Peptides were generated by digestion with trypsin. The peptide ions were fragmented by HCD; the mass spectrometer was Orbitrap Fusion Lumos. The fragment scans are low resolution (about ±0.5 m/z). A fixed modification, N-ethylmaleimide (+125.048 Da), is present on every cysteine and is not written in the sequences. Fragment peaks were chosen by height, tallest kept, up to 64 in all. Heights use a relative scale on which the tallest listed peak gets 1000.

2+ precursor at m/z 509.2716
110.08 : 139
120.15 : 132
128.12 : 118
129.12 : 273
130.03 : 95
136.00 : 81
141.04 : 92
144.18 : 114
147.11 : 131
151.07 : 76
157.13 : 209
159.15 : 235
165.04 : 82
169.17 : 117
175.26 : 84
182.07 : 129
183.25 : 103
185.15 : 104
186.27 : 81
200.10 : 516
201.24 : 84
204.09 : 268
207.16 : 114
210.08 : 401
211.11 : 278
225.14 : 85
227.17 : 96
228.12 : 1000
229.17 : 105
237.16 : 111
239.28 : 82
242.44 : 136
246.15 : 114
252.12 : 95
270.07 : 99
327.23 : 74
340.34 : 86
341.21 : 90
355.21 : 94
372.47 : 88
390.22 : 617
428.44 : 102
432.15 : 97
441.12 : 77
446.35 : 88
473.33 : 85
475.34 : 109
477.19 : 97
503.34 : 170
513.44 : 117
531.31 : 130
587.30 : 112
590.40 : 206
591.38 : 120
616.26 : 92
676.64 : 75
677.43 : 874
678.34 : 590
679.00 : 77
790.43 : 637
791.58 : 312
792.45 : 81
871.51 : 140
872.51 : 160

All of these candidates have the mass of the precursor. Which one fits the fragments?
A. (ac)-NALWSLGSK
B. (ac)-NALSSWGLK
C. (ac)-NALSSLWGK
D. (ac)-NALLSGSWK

Option C: (ac)-NALSSLWGK. Matched b and y ions per candidate: 8 for A, 11 for B, 13 for C and 9 for D.

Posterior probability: 85%
Matched peaks: b2 228.12, y6 677.43, y7 790.43, y3 390.22, a2 200.10, b2-H2O 210.08, y7 13C 791.58, a1 or y1-H2O 129.12, y2 204.09, W immonium 159.15, b1 157.13, y5 590.40, y4 503.34, b8 871.51, y1 147.11, b3 341.21